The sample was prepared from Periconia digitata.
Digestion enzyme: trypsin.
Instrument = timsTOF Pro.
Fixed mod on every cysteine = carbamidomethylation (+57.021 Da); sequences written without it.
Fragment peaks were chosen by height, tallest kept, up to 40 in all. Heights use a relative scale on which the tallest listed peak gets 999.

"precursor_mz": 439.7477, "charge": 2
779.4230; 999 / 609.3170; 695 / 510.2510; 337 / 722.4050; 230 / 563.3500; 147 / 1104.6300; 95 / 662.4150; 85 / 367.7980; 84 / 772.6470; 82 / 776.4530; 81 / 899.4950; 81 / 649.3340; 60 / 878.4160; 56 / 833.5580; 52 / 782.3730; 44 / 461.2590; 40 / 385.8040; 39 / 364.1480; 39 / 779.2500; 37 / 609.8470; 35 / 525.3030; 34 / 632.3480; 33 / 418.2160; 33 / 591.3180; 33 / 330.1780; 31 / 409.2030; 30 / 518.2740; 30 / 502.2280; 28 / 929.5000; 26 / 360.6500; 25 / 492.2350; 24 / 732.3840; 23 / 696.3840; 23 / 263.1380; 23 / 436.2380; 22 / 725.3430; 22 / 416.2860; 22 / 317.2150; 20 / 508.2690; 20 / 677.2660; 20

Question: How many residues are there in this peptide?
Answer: Residue count: 8.

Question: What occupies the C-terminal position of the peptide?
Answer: K, lysine.

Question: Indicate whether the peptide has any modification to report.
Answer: None to report.

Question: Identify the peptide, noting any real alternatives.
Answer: VGIVTFDK (0.99)

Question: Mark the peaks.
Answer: 779.42 is y7, 609.32 is y5, 510.25 is y4, 722.41 is y6, 364.15 is internal TFD, 409.20 is y3, 492.24 is y4-H2O, 732.38 is b7

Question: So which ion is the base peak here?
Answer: Peak m/z 779.4230 -> y7: the last 7 residues (GIVTFDK), charge 1+.

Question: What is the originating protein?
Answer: Sec23/Sec24 family protein (PDIGIT_LOCUS8010, A0A9W4UEX1), residues 424 to 431.